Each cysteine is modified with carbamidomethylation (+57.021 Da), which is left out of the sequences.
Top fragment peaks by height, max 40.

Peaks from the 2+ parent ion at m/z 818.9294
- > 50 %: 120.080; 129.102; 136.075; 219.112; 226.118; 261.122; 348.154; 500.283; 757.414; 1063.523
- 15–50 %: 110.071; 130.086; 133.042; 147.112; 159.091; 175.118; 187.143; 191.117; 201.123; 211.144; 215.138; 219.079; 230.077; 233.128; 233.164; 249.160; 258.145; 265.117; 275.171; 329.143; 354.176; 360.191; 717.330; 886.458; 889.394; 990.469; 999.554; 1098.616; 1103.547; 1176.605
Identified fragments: {"y1 +K": 147.11, "y2 +Q": 275.17, "y10": 1063.52, "y11 +L": 1176.61, "b2 +FA": 219.11, "b3 +E": 348.15, "y1-H2O": 129.10, "y1-NH3": 130.09, "y2-NH3": 258.15, "a2": 191.12, "Imm-F": 120.08}
Leading candidate: FAELLGEVVTDSTQK
Chance of being right: 90%
Modifications: none; Elemental formula: C72H117N17O26; Calculated mass: 1635.8356 Da; Error: +5.3 ppm; Intensity explained: 35%; Cleavages seen: 6 of 14; Measured neutral mass: 1635.844 Da; Order not shown by the fragments: F1-A2, G6-T13

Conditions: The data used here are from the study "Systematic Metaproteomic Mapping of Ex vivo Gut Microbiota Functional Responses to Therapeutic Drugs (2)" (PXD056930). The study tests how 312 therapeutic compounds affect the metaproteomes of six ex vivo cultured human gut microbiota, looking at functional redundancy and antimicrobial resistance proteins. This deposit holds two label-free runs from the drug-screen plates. The sample: organism: human gut metagenome; material: feces (ex vivo cultured gut microbiota). Protease for the digest: trypsin. Recorded with HCD fragmentation (instrument: Orbitrap Exploris 480).